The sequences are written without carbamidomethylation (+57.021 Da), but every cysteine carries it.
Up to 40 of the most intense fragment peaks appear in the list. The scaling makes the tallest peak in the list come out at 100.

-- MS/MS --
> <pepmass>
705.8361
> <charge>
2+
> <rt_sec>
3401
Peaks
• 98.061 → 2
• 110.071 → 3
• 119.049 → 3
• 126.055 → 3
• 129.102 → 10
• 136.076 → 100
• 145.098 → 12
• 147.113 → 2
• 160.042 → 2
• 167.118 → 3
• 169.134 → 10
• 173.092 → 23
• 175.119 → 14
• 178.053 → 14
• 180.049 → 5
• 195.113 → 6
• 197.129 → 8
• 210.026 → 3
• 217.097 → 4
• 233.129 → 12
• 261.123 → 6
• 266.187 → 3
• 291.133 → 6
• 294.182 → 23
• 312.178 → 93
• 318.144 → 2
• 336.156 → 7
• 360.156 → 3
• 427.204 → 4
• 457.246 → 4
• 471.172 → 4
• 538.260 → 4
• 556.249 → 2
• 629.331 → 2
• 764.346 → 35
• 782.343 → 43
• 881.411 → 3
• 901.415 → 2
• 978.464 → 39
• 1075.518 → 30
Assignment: TAYPPVPEEDHR
Est. probability: 99%
Other possibilities: nothing close
Modifications: none; Elemental formula: C62H91N17O21; Theoretical neutral mass: 1409.6575 Da; Error: +0.1 ppm; Intensity explained: 82%; Order not shown by the fragments: T1-A2, P7-E8
Peak assignments: 175.12 y(1); 312.18 y(2); 427.20 y(3); 556.25 y(4); 782.34 y(6); 881.41 y(7); 978.46 y(8); 1075.52 y(9); 538.26 y(9)++; 173.09 b(2); 336.16 b(3); 629.33 b(6); 318.14 b(3)-H2O; 145.10 a(2); 167.12 int PP-CO; 169.13 int PV-CO; 195.11 int PP; 197.13 int PV; 233.13 int YP-CO; 261.12 int YP; 294.18 int PPV; 457.25 int YPPV; 471.17 int PEED; 110.07 immonium H; 136.08 immonium Y

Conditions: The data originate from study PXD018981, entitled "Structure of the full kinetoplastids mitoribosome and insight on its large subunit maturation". Species in the dataset: Leishmania tarentolae and Trypanosoma cruzi cruzi. Protease: trypsin. The measurements were made on Q Exactive.